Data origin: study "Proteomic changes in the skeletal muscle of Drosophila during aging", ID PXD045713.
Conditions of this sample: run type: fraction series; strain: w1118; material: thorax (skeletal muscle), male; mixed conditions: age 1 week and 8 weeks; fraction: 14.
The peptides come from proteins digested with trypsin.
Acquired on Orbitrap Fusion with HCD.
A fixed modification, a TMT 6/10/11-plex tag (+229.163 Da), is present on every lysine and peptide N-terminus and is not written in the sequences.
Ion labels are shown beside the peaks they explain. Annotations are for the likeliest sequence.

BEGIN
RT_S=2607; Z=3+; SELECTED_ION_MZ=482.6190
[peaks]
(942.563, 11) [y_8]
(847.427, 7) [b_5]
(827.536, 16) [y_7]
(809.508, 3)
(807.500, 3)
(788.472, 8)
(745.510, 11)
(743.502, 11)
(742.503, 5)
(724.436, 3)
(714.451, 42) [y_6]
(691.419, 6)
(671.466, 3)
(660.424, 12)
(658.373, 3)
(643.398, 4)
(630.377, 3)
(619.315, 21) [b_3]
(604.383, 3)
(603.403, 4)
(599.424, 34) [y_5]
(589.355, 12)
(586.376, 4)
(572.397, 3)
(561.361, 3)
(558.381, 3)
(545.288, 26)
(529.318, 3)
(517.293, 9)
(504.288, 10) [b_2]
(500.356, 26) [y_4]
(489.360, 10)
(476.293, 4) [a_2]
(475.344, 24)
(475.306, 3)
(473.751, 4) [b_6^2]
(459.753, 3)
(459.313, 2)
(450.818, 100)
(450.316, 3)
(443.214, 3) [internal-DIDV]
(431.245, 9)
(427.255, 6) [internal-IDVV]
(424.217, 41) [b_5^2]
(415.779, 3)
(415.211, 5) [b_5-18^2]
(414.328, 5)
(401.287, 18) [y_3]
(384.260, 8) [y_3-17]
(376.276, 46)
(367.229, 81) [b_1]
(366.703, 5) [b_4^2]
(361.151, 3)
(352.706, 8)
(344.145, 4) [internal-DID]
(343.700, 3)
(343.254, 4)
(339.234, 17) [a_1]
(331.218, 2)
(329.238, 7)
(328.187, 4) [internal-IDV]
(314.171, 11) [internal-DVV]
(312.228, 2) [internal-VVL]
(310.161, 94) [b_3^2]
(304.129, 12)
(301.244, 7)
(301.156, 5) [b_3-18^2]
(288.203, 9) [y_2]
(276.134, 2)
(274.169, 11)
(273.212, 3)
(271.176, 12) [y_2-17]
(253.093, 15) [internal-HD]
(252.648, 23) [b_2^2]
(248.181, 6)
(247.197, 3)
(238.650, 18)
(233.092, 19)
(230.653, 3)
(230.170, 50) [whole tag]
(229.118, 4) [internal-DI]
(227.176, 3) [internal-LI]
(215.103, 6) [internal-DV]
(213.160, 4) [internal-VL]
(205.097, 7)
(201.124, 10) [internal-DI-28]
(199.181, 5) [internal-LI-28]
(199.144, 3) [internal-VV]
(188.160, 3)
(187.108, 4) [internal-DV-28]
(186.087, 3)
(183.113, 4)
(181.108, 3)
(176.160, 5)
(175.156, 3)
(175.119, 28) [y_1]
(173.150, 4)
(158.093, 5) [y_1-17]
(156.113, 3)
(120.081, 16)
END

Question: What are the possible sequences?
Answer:
1. HHDIDVVLIR (prob. 99%)

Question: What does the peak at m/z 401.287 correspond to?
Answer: At m/z 401.287: y_3, corresponding to the last 3 residues (LIR), charge 1+.

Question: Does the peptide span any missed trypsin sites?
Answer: No.

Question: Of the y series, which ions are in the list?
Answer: y1, y2, y3, y4, y5, y6, y7 and y8.

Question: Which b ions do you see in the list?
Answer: b1, b2, b3, b4, b5 and b6.